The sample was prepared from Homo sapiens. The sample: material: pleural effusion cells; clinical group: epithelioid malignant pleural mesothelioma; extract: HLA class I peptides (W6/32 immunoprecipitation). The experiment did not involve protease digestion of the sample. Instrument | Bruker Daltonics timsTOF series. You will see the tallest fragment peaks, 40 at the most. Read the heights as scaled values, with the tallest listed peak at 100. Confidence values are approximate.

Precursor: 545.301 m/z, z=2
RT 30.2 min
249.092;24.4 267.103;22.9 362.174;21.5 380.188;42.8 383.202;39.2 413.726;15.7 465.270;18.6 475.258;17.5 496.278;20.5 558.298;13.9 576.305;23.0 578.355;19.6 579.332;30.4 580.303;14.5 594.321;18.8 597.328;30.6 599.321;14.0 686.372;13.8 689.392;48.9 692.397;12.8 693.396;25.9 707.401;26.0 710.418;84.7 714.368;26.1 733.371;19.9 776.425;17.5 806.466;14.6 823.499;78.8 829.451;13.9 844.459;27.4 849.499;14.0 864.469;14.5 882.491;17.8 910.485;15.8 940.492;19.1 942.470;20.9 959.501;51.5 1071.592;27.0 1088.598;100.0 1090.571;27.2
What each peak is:
mz,ion
383.20,y3
496.28,y4
597.33,y5
710.42,y6
823.50,y7
267.10,b2
380.19,b3
594.32,b5
707.40,b6
844.46,b7
579.33,y5-18
580.30,y5-17
692.40,y6-18
693.40,y6-17
806.47,y7-17
249.09,b2-18
362.17,b3-18
475.26,b4-18
576.31,b5-18
689.39,b6-18
413.73,b7-18(2+)
940.49,b8-18
465.27,internal-HILT
Ranked matches:
1) EHILTLHNL (confident, 99%)
Formula: C49H80N14O14 | Calculated mass: 1088.5978 Da | Intensity explained: 61% | Bond coverage: 6 of 8 | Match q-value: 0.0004 | Organism: Homo sapiens | Precursor neutral mass: 1088.587 Da